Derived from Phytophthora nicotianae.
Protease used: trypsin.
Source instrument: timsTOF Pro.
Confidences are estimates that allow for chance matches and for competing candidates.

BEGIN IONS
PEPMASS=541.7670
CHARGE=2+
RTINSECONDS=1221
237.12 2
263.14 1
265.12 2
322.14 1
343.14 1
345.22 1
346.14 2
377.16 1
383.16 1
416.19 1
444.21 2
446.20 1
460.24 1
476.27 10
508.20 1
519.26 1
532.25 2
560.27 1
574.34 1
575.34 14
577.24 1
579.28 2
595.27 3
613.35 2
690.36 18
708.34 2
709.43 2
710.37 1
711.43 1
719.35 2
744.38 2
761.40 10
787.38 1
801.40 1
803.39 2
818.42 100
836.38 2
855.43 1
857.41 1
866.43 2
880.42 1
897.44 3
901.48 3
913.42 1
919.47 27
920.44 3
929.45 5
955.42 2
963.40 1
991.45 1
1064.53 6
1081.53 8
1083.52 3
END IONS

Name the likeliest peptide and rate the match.
YTGADVMLGR
Posterior probability: 0.99

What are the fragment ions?
y8 at 818.42; y9 at 919.47; y6 at 690.36; y5 at 575.34; y7 at 761.40; y4 at 476.27; b2 at 265.12; a2 at 237.12; int(DVM) at 346.14; y7-NH3 at 744.38; y3 at 345.22; y8-NH3 at 801.40; b5 at 508.20; b3 at 322.14; y9++ at 460.24

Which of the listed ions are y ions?
y3, y4, y5, y6, y7, y8 and y9.

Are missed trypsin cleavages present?
Zero.

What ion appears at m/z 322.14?
At m/z 322.14 the ion is b3, which denotes the first 3 residues (YTG), charge 1+.

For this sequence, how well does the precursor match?
-2.9 ppm, based on a calculated m/z of 541.7686.